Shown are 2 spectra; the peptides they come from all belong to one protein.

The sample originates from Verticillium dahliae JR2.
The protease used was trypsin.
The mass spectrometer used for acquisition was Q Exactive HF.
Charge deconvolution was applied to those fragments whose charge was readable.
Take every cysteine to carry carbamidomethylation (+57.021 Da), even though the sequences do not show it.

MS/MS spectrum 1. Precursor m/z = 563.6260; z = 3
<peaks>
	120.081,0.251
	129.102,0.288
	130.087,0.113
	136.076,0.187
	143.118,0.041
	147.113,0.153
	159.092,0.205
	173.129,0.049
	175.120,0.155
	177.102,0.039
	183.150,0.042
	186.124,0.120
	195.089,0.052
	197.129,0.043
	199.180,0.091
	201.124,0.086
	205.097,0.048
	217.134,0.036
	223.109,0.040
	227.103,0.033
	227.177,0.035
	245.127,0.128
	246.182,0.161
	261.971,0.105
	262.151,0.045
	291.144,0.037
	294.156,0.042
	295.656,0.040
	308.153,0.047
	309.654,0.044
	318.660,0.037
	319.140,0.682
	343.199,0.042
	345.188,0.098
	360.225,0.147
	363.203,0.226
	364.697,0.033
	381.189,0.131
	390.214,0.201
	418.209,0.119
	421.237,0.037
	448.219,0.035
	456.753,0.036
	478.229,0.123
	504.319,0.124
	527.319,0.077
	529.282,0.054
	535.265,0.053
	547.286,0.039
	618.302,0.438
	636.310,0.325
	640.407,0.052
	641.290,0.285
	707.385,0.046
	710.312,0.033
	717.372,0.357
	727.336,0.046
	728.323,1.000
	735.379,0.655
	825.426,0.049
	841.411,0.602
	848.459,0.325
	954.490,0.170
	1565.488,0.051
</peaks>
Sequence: HGVSPGTVLLSYN[+0.9840]TSR (confidence 0.99)
Fragment ions: 136.076 -> immonium Y, 173.129 -> int TV-CO, 175.120 -> y1, 195.089 -> b2, 199.180 -> int LL-CO, 201.124 -> int TV, 227.177 -> int LL, 245.127 -> y2-NH3, 262.151 -> y2, 294.156 -> b3, 309.654 -> b7-H2O^2+, 318.660 -> b7^2+, 345.188 -> y3-H2O, 363.203 -> y3, 381.189 -> b4, 478.229 -> y4, 535.265 -> b6, 618.302 -> b7-H2O, 636.310 -> b7, 641.290 -> y5, 707.385 -> a8, 710.312 -> y6-H2O, 717.372 -> b8-H2O, 728.323 -> y6, 735.379 -> b8, 841.411 -> y7, 848.459 -> b9, 954.490 -> y8

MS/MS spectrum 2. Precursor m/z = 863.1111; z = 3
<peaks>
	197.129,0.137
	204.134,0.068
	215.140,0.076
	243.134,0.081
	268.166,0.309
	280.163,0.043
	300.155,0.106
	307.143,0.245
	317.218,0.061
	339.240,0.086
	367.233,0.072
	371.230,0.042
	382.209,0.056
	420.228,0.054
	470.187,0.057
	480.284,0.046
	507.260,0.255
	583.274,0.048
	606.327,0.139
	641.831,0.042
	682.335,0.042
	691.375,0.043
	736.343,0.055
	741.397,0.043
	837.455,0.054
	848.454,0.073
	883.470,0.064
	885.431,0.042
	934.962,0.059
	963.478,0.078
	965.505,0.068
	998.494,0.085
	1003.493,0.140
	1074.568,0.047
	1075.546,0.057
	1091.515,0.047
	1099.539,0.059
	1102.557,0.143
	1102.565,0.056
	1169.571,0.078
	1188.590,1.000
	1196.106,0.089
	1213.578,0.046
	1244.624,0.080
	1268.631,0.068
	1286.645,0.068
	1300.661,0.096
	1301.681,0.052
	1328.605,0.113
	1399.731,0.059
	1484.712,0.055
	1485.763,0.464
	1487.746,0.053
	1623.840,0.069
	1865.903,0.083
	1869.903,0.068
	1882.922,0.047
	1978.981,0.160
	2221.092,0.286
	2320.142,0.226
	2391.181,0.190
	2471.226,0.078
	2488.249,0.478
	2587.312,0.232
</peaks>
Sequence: VPAVNQIENHPSLPQDEIVSLCK (confidence 0.99)
Fragment ions: 197.129 -> b2, 215.140 -> int IE-CO, 243.134 -> int IE, 268.166 -> b3, 307.143 -> y2, 339.240 -> a4, 367.233 -> b4, 382.209 -> int PAVN, 420.228 -> y3, 470.187 -> int PQDE, 507.260 -> y4, 583.274 -> int PQDEI, 606.327 -> y5, 848.454 -> y7, 934.962 -> b17^2+, 963.478 -> y8, 965.505 -> b9, 1074.568 -> a10, 1075.546 -> b20-H2O^2+, 1102.565 -> b10, 1188.590 -> y10, 1196.106 -> y21^2+, 1244.624 -> y22^2+, 1268.631 -> b12-H2O, 1286.645 -> b12, 1301.681 -> y11, 1399.731 -> b13, 1485.763 -> y13, 1865.903 -> y16, 1978.981 -> y17, 2221.092 -> y19, 2320.142 -> y20, 2391.181 -> y21, 2471.226 -> y22-NH3, 2488.249 -> y22, 2587.312 -> precursor

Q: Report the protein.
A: NADP-dependent oxidoreductase domain-containing protein (BJF96_g9469, A0A2J8DSQ4).

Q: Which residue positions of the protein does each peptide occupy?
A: VPAVNQIENHPSLPQDEIVSLCK (181-203), HGVSPGTVLLSYNTSR (235-250).

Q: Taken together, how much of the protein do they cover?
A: 39 of the 312 residues, or 12%.